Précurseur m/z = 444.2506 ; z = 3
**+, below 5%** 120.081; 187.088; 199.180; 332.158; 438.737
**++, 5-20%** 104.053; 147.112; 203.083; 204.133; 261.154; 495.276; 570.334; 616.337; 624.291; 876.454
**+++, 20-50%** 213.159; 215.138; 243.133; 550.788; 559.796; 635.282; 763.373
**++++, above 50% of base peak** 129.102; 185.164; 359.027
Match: VIELIKNEMGGK (99%)
Formula: C58H103N15O18S; Precursor mass error: -2.0 ppm; Matched intensity: 80%; Cleavages seen: 9 of 11; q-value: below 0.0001; Protein: Enoyl-[acyl-carrier-protein] reductase [NADH] (fabV, Q88E33); Position in protein: 122-133; Organism: Pseudomonas putida; Neutral mass: 1329.730 Da
Peak identities: {"y1": 147.11, "y2": 204.13, "y3": 261.15, "y6": 635.28, "y7": 763.37, "y8": 876.45, "y8(2+)": 438.74, "y9(2+)": 495.28, "y10(2+)": 559.80, "y11(2+)": 616.34, "b2": 213.16, "y1-18": 129.10, "y10-18(2+)": 550.79, "a2": 185.16, "int IE-28": 215.14, "int IE": 243.13, "M immonium": 104.05}

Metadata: The material is from Pseudomonas putida KT2440. The sample: strain: PaW85 (KT2440 isogenic); material: whole cells; genotype: rluA deletion; medium: M9 glucose + casamino acids; time: mid-log phase. The digest was prepared with trypsin. Note that the instrument was LTQ Orbitrap XL.